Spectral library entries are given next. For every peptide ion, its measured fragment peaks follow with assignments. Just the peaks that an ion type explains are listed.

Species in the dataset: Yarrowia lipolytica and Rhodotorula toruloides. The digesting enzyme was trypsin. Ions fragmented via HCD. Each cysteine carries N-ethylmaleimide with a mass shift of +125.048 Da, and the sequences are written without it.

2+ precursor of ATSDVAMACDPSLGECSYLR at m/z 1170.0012
1865.781,156 "y15+"; 1794.736,200 "y14+"; 1663.707,443 "y13+"; 1592.669,407 "y12+"; 1364.618,194 "y11+"; 1249.584,1000 "y10+"
1065.499,52 "y8+"; 952.418,191 "y7+"; 747.329,54 "b8+"; 729.324,45 "b8-H2O+"; 676.295,85 "b7+"; 658.289,56 "b7-H2O+"
616.286,41 "y10-H2O++"; 545.253,117 "b6+"; 527.247,82 "b6-H2O+"; 474.217,123 "b5+"; 456.207,88 "b5-H2O+"; 375.151,117 "b4+"
173.091,43 "b2+"
P(correct): 99%

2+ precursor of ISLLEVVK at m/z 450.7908
787.490,1000 "y7+"; 769.480,44 "y7-H2O+"; 700.458,528 "y6+"; 587.375,224 "y5+"; 474.291,107 "y4+"; 456.280,16 "y4-H2O+"
455.285,50 "int(LLEV)"; 443.249,65 "int(SLLE)"; 441.786,13 "precursor-H2O++"; 441.270,20 "int(LEVV)"; 427.290,16 "b4+"; 356.217,41 "int(LLE)"
350.733,21 "y6++"; 345.248,63 "y3+"; 342.201,37 "int(LEV)"; 314.206,29 "b3+"; 296.196,56 "b3-H2O+"; 246.180,60 "y2+"
243.133,27 "int(LE)"; 229.117,12 "int(EV)"; 227.174,22 "int(LL)"; 201.122,215 "b2+"; 199.179,19 "int(LL-CO)"; 183.112,23 "b2-H2O+"
173.127,224 "a2+"; 147.112,44 "y1+"; 130.085,15 "y1-NH3+"; 129.101,18 "y1-H2O+"
P(correct): 99%